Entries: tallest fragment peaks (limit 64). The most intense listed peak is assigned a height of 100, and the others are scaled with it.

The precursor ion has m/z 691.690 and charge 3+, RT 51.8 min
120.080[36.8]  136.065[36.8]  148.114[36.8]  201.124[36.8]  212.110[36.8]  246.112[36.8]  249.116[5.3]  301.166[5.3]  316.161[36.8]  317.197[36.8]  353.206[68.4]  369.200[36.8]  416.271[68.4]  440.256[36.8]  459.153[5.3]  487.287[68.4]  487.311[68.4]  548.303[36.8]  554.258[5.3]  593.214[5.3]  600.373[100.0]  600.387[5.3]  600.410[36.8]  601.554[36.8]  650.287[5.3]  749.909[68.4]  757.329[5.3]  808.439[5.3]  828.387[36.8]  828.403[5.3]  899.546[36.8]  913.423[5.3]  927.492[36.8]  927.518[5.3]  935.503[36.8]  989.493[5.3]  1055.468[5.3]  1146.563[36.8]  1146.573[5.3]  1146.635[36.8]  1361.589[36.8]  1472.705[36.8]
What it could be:
1. VESVC(+57.02)PGVVSC(+57.02)ADILAVAAR [0.90]
Chemical formula: C87H149N25O29S2
Matched intensity: 37%
Bond coverage: 9 of 19
Organism: Vitis vinifera
Measured neutral mass: 2072.048 Da
Fragment assignments: 416.27: y4, 487.29: y5, 749.91: y15 2+, 201.12: a2, 316.16: b3, 317.20: y3, 440.26: int(PGVVS), 828.39: b8, 899.55: y9, 927.49: b9, 600.39: y6, 1146.57: y11

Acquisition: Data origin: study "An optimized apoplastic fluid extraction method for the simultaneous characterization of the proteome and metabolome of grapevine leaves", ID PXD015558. The sample derives from Vitis vinifera. Sample details: material: leaf apoplastic fluid; extract: apoplastic proteins, methanol/ammonium acetate precipitated, in-gel trypsin digest. The peptides come from proteins digested with trypsin. Data were collected on TripleTOF 6600.